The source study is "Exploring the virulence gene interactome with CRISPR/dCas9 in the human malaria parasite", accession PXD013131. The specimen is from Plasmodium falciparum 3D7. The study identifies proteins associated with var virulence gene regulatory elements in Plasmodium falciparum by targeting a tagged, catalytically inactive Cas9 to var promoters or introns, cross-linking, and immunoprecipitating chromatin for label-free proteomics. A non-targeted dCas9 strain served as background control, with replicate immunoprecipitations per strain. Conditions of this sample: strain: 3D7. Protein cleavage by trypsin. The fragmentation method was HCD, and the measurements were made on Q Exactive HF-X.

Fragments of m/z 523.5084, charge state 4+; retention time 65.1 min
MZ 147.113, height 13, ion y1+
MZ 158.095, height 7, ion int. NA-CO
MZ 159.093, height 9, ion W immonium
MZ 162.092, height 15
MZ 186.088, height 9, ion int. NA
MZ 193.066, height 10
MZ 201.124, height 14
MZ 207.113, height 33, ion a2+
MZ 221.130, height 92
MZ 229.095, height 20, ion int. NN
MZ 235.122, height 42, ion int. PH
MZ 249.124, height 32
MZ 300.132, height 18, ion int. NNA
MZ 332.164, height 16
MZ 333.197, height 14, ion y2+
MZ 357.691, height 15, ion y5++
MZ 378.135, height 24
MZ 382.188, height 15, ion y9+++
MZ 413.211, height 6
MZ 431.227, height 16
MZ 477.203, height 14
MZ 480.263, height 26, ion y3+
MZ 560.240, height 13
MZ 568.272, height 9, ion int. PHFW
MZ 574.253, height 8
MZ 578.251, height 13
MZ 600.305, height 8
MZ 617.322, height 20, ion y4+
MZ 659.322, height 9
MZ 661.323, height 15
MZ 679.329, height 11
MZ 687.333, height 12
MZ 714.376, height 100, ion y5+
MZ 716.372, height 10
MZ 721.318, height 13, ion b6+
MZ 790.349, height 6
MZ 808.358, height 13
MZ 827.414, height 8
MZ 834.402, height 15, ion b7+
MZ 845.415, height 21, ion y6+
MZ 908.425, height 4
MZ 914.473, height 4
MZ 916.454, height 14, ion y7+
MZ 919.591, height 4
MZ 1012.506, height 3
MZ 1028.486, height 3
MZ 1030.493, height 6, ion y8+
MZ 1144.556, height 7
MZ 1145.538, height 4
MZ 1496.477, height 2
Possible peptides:
1) FSNEKDLLNNAMPHFWK	confident
Chemical formula: C96H139N25O26S; Mass error: +0.1 ppm; Bond coverage: 11 of 16; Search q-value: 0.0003; Protein match: Elongation factor 1-gamma, putative (PF3D7_1338300, A0A5K1K967); Stretches of unproven order: F1-D6